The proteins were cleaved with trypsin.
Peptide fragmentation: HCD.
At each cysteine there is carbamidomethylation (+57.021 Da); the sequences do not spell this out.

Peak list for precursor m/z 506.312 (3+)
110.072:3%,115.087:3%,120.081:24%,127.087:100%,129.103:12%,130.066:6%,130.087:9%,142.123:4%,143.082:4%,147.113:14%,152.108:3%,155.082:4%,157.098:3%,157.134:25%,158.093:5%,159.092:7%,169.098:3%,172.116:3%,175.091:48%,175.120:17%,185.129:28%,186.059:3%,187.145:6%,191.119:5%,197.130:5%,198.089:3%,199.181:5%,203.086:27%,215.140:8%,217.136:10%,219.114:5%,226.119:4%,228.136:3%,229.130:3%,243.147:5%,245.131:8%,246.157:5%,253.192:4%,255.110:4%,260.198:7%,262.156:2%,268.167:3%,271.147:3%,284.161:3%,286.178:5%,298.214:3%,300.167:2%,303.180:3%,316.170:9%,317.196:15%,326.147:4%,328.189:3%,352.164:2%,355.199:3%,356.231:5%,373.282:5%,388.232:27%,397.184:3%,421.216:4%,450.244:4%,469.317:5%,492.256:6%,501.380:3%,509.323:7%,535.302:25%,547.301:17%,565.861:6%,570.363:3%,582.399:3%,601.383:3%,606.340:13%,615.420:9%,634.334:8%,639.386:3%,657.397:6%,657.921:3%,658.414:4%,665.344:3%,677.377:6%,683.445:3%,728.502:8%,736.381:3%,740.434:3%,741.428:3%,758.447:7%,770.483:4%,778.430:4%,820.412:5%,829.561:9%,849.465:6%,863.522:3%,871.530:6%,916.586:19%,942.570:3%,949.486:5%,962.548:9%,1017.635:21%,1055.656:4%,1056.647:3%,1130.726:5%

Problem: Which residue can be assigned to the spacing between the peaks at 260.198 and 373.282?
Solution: Here the gap is 113.084, a match for leucine or isoleucine (L/I) with its residue mass of 113.084.

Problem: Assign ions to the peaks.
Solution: 129.103 is y1-H2O, 130.087 is y1-NH3, 147.113 is y1, 175.091 is a2, 187.145 is y3^2, 203.086 is b2, 260.198 is y2, 268.167 is internal ALT-H2O, 286.178 is internal ALT, 298.214 is internal LAL, 316.170 is b3, 356.231 is internal LNK, 373.282 is y3, 469.317 is internal LNKL, 501.380 is y4, 509.323 is y9^2, 565.861 is y10^2, 601.383 is y11^2, 615.420 is y5, 657.921 is y12^2, 728.502 is y6, 829.561 is y7, 916.586 is y8, 1017.635 is y9, 1130.726 is y10

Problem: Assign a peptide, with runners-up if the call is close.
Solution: {"AMLALTSTLNKLIK": 0.99}